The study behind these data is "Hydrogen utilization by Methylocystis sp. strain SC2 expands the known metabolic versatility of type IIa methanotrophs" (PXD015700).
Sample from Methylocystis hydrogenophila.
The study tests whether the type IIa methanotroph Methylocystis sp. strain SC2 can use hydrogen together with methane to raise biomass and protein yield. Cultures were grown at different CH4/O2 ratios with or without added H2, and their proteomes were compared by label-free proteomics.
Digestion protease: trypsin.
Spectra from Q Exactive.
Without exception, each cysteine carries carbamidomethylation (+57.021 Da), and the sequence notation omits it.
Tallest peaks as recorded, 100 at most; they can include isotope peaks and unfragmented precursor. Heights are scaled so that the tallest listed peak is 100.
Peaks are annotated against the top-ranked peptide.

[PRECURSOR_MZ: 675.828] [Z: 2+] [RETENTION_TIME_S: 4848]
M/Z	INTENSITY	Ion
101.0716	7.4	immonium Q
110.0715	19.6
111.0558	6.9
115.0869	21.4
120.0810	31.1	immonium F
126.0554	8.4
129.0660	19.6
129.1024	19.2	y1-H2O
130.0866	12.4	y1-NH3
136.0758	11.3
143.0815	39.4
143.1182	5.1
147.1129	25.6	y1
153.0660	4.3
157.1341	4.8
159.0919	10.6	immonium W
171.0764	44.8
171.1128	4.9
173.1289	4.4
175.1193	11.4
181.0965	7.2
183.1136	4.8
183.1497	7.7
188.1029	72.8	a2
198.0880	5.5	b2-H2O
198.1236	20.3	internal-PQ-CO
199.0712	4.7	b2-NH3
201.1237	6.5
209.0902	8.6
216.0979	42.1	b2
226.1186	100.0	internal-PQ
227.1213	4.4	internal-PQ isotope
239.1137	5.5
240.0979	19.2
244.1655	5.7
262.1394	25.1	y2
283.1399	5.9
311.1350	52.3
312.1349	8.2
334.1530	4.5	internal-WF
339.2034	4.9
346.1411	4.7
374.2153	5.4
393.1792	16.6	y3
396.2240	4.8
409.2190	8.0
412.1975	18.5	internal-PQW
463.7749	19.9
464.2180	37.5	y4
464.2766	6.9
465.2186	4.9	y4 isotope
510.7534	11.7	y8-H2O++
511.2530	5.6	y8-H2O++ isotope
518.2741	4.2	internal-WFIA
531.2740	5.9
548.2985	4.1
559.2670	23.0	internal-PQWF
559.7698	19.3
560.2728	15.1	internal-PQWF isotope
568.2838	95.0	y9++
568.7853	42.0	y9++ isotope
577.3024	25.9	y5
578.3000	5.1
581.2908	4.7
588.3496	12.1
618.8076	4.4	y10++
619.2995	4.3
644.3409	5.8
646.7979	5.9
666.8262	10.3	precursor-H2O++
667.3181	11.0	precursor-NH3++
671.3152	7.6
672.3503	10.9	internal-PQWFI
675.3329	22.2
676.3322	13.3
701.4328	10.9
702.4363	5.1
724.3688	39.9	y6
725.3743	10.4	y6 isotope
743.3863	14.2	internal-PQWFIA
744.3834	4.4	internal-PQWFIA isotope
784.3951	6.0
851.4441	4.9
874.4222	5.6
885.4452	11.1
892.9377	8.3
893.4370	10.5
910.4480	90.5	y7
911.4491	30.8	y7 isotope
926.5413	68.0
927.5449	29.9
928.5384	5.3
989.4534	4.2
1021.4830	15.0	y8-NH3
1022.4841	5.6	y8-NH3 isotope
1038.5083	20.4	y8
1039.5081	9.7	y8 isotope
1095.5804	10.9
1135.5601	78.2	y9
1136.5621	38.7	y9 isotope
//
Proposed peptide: NTPQWFIAMDK, near certain
Modified residues: none; Elemental formula: C62H91N15O17S; Monoisotopic mass: 1349.6438 Da; Share of listed intensity explained: 61%; Backbone bonds with an ion: 10 of 10; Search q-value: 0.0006; Neutral mass: 1349.641 Da; Order not shown by the fragments: none